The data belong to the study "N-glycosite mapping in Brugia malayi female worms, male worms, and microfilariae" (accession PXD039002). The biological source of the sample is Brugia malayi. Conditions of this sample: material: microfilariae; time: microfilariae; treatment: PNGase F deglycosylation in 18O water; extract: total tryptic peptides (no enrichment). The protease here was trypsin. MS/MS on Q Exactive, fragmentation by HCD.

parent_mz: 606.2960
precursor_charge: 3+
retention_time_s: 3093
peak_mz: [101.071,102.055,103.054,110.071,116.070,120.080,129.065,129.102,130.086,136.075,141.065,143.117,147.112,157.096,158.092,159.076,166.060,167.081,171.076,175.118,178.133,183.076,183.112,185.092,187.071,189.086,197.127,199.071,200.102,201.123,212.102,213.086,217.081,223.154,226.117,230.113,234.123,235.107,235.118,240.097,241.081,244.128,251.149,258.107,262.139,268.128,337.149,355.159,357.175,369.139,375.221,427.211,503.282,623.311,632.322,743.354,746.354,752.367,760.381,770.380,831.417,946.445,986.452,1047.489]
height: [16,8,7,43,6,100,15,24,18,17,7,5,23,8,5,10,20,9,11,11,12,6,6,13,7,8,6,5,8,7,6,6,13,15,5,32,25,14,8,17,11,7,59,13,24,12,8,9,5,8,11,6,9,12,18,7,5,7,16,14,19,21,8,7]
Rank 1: LHPSTSFTDAQEQLDK
How sure: 99%
Close rivals: n/a
PTMs: none
Chemical formula: C78H121N21O29
Precursor mass error: +1.2 ppm
Matched intensity: 75%
Bonds covered: 11 of 15
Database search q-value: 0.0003
Measured neutral mass: 1815.866 Da
Order not shown by the fragments: L1-H2, P3-S6
Identified fragments: 147.112 [y1 +K]; 262.139 [y2 +D]; 375.221 [y3 +L]; 503.282 [y4 +Q]; 632.322 [y5 +E]; 760.381 [y6 +Q]; 831.417 [y7 +A]; 946.445 [y8 +D]; 1047.489 [y9 +T]; 251.149 [b2 +LH]; 623.311 [b6]; 770.380 [b7 +F]; 986.452 [b9 +TD]; 129.102 [y1-H2O]; 130.086 [y1-NH3]; 244.128 [y2-H2O]; 743.354 [y6-NH3]; 752.367 [b7-H2O]; 427.211 [b8-H2O^2]; 223.154 [a2]; 157.096 [internal-PS-CO]; 159.076 [internal-DA-CO]; 167.081 [internal-PS-H2O]; 171.076 [internal-ST-H2O]; 185.092 [internal-PS]; 187.071 [internal-DA]; 189.086 [internal-ST]; 199.071 [internal-TD-H2O]; 200.102 [internal-AQ]; 217.081 [internal-TD]; 230.113 [internal-QE-CO]; 235.107 [internal-SF]; 235.118 [internal-HP]; 240.097 [internal-QE-H2O]; 258.107 [internal-QE]; 357.175 [internal-QLD]; 101.071 [Q immonium]; 102.055 [E immonium]; 110.071 [H immonium]; 120.080 [F immonium]